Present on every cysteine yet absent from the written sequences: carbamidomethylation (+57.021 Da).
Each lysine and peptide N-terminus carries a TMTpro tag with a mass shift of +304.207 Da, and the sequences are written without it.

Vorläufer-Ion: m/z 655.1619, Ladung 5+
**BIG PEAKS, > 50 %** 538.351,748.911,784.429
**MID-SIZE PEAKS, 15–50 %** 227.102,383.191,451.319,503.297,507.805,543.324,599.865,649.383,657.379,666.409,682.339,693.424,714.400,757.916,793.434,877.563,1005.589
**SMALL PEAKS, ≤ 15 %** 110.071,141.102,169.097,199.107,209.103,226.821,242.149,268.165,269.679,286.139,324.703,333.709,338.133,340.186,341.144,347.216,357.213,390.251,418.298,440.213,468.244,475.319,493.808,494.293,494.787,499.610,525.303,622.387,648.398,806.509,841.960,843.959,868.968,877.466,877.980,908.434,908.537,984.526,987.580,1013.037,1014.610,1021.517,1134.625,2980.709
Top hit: LGFAIAHALDNSAPAVDGIEPELQSK
How sure: 99%
Formula: C134[13C]14H237N33[15N]4O45 | Theoretical neutral mass: 3270.7745 Da | Explained intensity: 86% | Bond coverage: 22 of 25 | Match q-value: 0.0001 | Measured neutral mass: 3270.773 Da
Annotation: 110.071 is Imm-H, 141.102 is int. AP-CO, 169.097 is int. AP, 199.107 is int. EP-CO, 209.103 is int. AH, 227.102 is int. EP, 242.149 is int. LQ, 268.165 is int. PAV, 269.679 is y2^2+, 286.139 is int. AVD, 324.703 is y3-H2O^2+, 333.709 is y3^2+, 340.186 is int. IEP, 383.191 is int. PAVD, 390.251 is y4^2+, 418.298 is b1, 440.213 is int. PAVDG, 451.319 is y1, 468.244 is int. PELQ, 475.319 is b2, 494.293 is y6-H2O^2+, 494.787 is y6-NH3^2+, 503.297 is y6^2+, 507.805 is b7^2+, 538.351 is y2, 543.324 is b8^2+, 599.865 is b9^2+, 622.387 is b3, 648.398 is y3-H2O, 649.383 is y3-NH3, 657.379 is b10^2+, 666.409 is y3, 693.424 is b4, 714.400 is b11^2+, 748.911 is b12-H2O^2+, 757.916 is b12^2+, 784.429 is b13-H2O^2+, 793.434 is b13^2+, 806.509 is b5, 841.960 is b14^2+, 843.959 is y13^2+, 868.968 is b15-NH3^2+, 908.537 is y5, 984.526 is b17^2+, 987.580 is y6-H2O, 1005.589 is y6, 1013.037 is b18^2+, 1014.610 is b7, 1134.625 is y7

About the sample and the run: The digest was prepared with trypsin. The instrument used was Orbitrap Fusion Lumos.